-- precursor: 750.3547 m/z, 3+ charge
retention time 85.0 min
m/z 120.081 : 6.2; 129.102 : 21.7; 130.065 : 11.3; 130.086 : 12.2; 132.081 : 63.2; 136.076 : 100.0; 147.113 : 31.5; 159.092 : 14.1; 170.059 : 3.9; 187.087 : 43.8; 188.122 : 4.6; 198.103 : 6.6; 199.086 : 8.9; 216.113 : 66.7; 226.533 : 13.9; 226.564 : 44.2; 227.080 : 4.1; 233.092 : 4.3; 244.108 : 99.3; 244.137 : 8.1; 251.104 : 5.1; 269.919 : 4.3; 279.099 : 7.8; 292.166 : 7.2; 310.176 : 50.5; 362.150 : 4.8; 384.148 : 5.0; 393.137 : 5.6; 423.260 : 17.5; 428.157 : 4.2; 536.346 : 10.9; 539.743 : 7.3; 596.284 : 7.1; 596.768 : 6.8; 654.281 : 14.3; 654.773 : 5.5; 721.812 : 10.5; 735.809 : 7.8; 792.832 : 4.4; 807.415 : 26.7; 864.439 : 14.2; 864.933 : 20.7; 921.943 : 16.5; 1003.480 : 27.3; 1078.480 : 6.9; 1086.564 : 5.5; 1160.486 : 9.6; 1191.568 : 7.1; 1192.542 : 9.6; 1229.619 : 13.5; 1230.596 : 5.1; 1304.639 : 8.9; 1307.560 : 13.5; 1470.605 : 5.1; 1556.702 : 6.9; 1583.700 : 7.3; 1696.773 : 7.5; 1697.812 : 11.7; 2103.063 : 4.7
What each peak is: 147.11: y1, 310.18: y2, 423.26: y3, 536.35: y4, 1229.62: y10, 807.42: y13++, 864.44: y14++, 921.94: y15++, 1003.48: y16++, 244.11: b2, 129.10: y1-H2O, 130.09: y1-NH3, 292.17: y2-H2O, 216.11: a2, 251.10: internal YD-CO, 279.10: internal YD, 384.15: internal PGND, 393.14: internal YDN, 120.08: imm(F), 136.08: imm(Y), 159.09: imm(W)
Candidates, best first:
- GWYDNPMRPGNDFYILYK, probability 0.99
Mods: none
Formula: C106H145N25O28S
Precursor mass error: +0.5 ppm
Bonds covered: 9 of 17

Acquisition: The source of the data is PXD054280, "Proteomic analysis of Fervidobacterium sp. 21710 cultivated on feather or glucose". Sample conditions: organism: Fervidobacterium sp; strain: DSM 21710; genome: CP126500. Digestion was done with trypsin. Acquisition was done on Orbitrap Exploris 480.